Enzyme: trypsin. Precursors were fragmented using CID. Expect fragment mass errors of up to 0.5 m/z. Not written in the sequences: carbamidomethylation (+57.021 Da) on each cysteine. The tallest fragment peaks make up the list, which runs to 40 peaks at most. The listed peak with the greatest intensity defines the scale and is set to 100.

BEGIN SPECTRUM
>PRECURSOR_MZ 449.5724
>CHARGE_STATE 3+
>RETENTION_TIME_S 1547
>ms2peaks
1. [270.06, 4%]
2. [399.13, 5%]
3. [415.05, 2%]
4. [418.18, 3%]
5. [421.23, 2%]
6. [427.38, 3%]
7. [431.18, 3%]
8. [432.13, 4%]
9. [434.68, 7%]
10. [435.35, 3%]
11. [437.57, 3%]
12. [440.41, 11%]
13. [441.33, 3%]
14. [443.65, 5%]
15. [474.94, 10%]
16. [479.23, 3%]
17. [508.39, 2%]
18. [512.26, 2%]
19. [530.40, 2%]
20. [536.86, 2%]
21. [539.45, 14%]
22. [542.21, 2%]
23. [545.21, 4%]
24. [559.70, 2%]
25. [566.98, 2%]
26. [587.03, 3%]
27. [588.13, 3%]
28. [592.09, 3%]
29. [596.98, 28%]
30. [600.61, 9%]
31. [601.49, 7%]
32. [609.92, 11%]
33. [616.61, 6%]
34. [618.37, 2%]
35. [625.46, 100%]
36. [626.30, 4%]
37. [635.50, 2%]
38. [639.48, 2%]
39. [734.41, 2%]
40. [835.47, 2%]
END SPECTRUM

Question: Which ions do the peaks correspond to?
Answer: 479.23 is y_4+, 734.41 is y_6+ +VR, 835.47 is y_7+ +T, 418.18 is y_7++, 474.94 is y_8++ +L, 539.45 is y_9++ +E, 596.98 is y_10++ +D, 625.46 is y_11++ +G, 270.06 is b_3+ +PGD, 399.13 is b_4+ +E, 512.26 is b_5+ +L, 434.68 is b_8++ +TVR, 536.86 is b_10++ +FG, 600.61 is b_11++ +Q, 618.37 is y_5-NH3+

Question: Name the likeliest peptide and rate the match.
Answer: PGDELTVRFGQK - 99%

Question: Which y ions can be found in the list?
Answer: y4, y6, y7, y8, y9, y10 and y11.